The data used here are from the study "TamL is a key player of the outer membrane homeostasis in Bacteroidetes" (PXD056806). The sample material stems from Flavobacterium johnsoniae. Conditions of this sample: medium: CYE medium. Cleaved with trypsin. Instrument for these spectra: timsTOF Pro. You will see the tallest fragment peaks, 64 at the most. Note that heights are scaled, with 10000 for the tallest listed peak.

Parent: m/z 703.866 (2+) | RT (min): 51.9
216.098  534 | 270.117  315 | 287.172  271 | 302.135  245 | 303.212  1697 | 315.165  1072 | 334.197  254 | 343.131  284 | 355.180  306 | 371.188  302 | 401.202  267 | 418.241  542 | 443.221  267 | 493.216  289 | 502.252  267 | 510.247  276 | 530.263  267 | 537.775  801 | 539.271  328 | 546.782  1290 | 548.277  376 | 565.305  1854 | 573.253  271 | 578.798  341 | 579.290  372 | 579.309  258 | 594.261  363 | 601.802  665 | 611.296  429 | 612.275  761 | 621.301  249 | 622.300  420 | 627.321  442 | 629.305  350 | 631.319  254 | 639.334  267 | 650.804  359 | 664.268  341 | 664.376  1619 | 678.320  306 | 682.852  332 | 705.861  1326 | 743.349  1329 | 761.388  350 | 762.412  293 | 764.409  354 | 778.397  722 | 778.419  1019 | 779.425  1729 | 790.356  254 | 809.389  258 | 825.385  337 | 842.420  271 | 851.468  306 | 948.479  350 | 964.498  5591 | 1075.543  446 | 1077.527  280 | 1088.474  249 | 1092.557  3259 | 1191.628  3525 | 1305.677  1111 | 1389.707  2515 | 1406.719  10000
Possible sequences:
1. TNVQWNVFDKR: 99%
Modifications: none
Formula: C63H95N19O18
Intensity explained: 69%
Cleavages seen: 9 of 10
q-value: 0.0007
Protein match: TonB-dependent Receptor Plug Domain (SAMN05444388_10978, A0A1M5S0F2)
Location: 553-563
Measured neutral mass: 1405.717 Da
Peptide ends: one end was not made by the enzyme
Assignments: y2 = 303.212; y3 = 418.241; y4 = 565.305; y5 = 664.376; y6 = 778.419; y7 = 964.498; y8 = 1092.557; y8^2 = 546.782; y9 = 1191.628; y10 = 1305.677; b2 = 216.098; b3 = 315.165; b4 = 443.221; b5 = 629.305; b6 = 743.349; b7 = 842.420; y4-NH3 = 548.277; y6-NH3 = 761.388; y8-NH3 = 1075.543; y8-H2O^2 = 537.775; b5-H2O = 611.296; b5-NH3 = 612.275; b7-NH3 = 825.385; a3 = 287.172; parent = 1406.719